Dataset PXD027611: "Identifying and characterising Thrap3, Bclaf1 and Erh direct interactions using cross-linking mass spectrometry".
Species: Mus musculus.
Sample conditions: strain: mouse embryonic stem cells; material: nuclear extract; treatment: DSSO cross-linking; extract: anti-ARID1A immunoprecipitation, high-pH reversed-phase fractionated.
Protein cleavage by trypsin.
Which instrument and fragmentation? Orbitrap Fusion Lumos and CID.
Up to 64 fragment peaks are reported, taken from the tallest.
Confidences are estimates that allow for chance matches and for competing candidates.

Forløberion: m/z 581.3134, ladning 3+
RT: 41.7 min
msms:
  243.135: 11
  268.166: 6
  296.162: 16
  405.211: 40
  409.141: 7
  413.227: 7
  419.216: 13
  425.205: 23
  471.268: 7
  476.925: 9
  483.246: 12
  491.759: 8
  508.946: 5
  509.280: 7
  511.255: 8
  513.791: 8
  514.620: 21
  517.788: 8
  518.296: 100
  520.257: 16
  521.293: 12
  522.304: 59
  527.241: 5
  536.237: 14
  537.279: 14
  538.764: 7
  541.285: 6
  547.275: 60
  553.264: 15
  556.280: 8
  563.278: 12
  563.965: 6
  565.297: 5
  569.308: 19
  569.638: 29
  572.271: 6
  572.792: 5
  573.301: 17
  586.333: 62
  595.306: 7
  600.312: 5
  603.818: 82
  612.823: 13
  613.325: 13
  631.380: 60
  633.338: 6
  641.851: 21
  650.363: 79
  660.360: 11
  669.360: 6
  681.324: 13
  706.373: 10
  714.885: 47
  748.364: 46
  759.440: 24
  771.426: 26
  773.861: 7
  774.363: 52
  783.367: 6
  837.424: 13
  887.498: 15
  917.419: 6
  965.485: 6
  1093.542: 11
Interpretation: EALEQQRQQLLTER [almost certain]
Molecular formula: C72H124N24O26; Calculated mass: 1740.9119 Da; Error: +3.7 ppm; Matched intensity: 72%; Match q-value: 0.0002; From protein: SWI/SNF complex subunit SMARCC1 (Smarcc1, P97496); Residues: 925-938; Observed mass: 1740.918 Da; Residues the ladder does not order: E1-A2, T12-R14
Ion assignments: 518.296 (y4+), 603.818 (b10-H2O++), 650.363 (y10++), 586.333 (y9++), 631.380 (y5+), 547.275 (b9-H2O++), 522.304 (y8++), 714.885 (y11++), 405.211 (y3+), 771.426 (y12++), 759.440 (y6+), 425.205 (b4-H2O+), 641.851 (y10-NH3++), 514.620 (y12+++), 296.162 (b3-H2O+), 887.498 (y7+), 553.264 (b5-H2O+), 613.325 (b10++ 13C), 837.424 (b7-H2O+), 419.216 (b7-H2O++), 612.823 (b10++), 681.324 (b6-H2O+), 483.246 (b8-H2O++), 660.360 (b11-H2O++), 243.135 (int(LE)), 1093.542 (b9-H2O+), 706.373 (y11-NH3++), 476.925 (y11+++), 513.791 (y8-NH3++), 556.280 (b9++), 413.227 (int(QQR)), 669.360 (b11++), 965.485 (b8-H2O+), 541.285 (int(QQRQ))